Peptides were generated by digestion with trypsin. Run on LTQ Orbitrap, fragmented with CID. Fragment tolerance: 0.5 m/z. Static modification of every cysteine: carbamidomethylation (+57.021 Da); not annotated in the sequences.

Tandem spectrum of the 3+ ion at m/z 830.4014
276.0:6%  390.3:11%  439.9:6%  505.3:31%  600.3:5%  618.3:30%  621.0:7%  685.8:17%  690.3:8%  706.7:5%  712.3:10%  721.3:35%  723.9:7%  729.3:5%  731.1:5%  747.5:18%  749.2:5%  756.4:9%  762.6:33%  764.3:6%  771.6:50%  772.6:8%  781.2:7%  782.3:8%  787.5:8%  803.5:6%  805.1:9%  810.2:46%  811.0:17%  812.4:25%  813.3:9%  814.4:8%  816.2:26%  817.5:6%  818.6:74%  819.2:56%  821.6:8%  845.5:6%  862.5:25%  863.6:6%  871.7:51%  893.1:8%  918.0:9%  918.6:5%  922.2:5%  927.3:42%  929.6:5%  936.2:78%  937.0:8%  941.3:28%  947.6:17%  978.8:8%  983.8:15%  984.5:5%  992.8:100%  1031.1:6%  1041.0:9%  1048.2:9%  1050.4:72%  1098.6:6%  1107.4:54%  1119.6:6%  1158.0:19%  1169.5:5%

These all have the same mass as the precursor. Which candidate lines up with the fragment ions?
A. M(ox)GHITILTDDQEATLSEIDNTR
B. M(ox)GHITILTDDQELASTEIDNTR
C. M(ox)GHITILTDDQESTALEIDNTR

Best fit: A
Tally of matched b and y ions: 20 for A, 17 for B and 17 for C.

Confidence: secure
Marked peaks: b18++ = 992.8, b19++ = 1050.4, b20++ = 1107.4, b16++ = 871.7, b13++ = 721.3, y20+++ = 762.6, y4 = 505.3, y5 = 618.3, b21++ = 1158.0, y6 = 747.5, b12++ = 685.8, y8 = 947.6, y3 = 390.3, b13-H2O++ = 712.3, y10 = 1119.6, b20-H2O++ = 1098.6, y15-H2O++ = 845.5, y8-H2O = 929.6